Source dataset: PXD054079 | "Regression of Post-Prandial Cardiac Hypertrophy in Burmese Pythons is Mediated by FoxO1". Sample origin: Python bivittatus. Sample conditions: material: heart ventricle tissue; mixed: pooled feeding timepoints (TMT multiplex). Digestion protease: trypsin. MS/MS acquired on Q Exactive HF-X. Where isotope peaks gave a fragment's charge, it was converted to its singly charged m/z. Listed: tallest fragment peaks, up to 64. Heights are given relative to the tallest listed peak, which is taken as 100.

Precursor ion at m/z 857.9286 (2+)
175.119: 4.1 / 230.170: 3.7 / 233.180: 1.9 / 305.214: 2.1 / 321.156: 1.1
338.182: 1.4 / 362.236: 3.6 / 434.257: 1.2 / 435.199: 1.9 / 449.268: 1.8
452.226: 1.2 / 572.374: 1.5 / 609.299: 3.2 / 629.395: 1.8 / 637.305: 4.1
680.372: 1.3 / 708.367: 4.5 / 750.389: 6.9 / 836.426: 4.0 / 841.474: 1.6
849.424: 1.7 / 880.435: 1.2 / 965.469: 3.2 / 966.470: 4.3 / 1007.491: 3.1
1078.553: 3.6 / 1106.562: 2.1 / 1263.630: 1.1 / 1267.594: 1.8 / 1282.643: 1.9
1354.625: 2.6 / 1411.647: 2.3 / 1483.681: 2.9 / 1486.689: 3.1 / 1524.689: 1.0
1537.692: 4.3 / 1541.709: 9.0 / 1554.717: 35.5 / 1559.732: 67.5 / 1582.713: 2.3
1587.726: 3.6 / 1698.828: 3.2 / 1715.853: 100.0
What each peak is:
m/z 175.119: y1
m/z 305.214: cleaved tag
m/z 321.156: y2-17
m/z 338.182: y2
m/z 362.236: b1
m/z 435.199: y3-17
m/z 449.268: b2
m/z 452.226: y3
m/z 609.299: b3
m/z 637.305: y5
m/z 680.372: a4
m/z 708.367: b4
m/z 750.389: y6
m/z 836.426: b5
m/z 965.469: b6
m/z 1007.491: y8
m/z 1078.553: b7
m/z 1106.562: y9
m/z 1263.630: b9
First choice: [TMTpro]-GSC[Carbamidomethyl]VQEIGQNYR
Confidence: very high
Theoretical neutral mass: 1713.8429 Da
Bond coverage: 10 of 11
Protein: Prothrombin (F2, A0A9F2KTW1)
Protein positions: 106-117
Taxon: Python bivittatus
Neutral mass: 1713.843 Da
Residues the ladder does not order: G8-Q9